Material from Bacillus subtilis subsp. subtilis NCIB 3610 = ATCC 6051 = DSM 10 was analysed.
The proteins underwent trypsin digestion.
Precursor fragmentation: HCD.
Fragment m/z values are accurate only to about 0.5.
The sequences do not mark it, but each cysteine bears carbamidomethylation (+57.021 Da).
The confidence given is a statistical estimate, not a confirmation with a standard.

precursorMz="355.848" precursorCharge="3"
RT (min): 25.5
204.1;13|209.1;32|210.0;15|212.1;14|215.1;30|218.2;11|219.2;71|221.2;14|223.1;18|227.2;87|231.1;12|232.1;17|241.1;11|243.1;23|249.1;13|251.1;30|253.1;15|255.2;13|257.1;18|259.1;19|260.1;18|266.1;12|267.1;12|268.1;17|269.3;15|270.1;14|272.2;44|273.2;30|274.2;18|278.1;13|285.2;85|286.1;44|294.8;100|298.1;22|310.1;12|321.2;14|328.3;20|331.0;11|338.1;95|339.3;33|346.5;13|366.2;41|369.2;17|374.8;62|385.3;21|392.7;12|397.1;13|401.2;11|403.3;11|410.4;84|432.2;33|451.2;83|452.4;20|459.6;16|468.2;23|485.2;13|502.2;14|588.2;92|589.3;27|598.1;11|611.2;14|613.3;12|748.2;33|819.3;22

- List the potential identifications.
  * FVACHLYR: 99%

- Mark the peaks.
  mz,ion
338.1,y2
451.2,y3
588.2,y4
294.8,y4(2+)
748.2,y5
374.8,y5(2+)
819.3,y6
410.4,y6(2+)
459.6,y7(2+)
219.2,a2
452.4,y3 13C
589.3,y4 13C

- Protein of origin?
  Putative oligopeptide transport ATP-binding protein YkfD (ykfD, C0SP98), residues 313 to 320.